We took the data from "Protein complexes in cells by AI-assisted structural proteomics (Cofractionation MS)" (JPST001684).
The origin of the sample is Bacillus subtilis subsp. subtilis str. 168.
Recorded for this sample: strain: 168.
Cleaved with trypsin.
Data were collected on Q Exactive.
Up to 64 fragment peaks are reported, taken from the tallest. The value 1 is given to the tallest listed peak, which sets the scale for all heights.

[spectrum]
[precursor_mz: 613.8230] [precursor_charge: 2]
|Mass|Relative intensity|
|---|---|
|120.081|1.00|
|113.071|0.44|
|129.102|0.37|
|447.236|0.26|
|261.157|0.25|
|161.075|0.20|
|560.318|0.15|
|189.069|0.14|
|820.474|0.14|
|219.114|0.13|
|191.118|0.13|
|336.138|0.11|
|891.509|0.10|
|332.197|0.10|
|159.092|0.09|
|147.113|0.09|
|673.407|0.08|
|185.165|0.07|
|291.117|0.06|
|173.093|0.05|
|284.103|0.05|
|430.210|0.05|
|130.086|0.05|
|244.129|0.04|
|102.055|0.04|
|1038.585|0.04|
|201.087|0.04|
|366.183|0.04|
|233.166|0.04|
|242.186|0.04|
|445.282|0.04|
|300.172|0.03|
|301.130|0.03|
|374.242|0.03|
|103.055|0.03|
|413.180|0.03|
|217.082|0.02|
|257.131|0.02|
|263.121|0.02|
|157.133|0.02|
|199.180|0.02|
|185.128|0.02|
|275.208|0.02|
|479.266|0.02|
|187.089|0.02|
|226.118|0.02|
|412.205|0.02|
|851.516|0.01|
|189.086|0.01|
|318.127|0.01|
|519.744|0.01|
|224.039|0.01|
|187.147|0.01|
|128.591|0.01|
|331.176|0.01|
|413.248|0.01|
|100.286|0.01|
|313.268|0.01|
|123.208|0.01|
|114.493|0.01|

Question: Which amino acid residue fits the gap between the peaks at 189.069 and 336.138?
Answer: It works out to 147.069, which fits phenylalanine (F) (residue mass 147.068).

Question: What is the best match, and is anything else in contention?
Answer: {"GMFAFLIWNK": "99%"}

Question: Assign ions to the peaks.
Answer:
- Imm-F, 120.081
- y1-H2O, 129.102
- y3, 447.236
- y2, 261.157
- a2, 161.075
- y4, 560.318
- b2, 189.069
- y6, 820.474
- internal FA, 219.114
- internal FA-CO, 191.118
- b3, 336.138
- y7, 891.509
- internal AFL, 332.197
- Imm-W, 159.092
- y1, 147.113
- y5, 673.407
- y3-NH3, 430.210
- y1-NH3, 130.086
- y2-NH3, 244.129
- y8, 1038.585
- internal FAF, 366.183
- internal AFLI, 445.282
- internal IW, 300.172
- internal WN, 301.130
- internal FLI, 374.242
- internal FAFL, 479.266
- b3-H2O, 318.127